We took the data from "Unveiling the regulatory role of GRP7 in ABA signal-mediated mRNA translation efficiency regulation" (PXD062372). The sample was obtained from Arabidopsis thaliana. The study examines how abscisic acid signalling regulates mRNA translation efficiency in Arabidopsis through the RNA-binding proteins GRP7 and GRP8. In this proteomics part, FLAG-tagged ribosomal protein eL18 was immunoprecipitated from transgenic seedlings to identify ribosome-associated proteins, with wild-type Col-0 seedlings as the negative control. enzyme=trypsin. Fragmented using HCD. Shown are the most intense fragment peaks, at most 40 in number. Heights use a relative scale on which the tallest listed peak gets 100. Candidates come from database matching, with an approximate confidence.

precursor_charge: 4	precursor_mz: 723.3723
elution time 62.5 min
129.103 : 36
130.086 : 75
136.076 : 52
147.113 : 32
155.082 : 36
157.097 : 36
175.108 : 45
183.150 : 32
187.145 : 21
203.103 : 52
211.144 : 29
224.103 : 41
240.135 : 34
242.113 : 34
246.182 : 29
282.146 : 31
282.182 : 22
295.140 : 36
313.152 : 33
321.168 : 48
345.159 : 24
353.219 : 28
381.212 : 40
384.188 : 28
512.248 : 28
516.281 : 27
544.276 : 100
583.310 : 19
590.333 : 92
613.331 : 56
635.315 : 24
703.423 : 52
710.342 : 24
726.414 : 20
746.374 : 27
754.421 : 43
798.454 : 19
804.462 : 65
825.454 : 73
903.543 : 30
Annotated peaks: 544.28 = int PPSVY, 590.33 = y5, 130.09 = y1-NH3, 804.46 = y7, 136.08 = immonium Y, 203.10 = b2, 703.42 = y6, 175.11 = a2, 224.10 = int PGS-H2O, 381.21 = int PPSV, 129.10 = y1-H2O, 242.11 = int PGS, 313.15 = int APGS, 147.11 = y1, 282.15 = b3-H2O, 903.54 = y8, 246.18 = y2, 384.19 = int PGSAA, 512.25 = int PGSAAQ, 516.28 = y4-NH3, 746.37 = b7, 345.16 = int LGC[+71.0371], 282.18 = int PLA, 583.31 = b6
Ranking: {"TTPPSVYPLAPGSAAQTNSM[+15.9949]VTLGC[+71.0371]LVK": "outside chance, 35%"}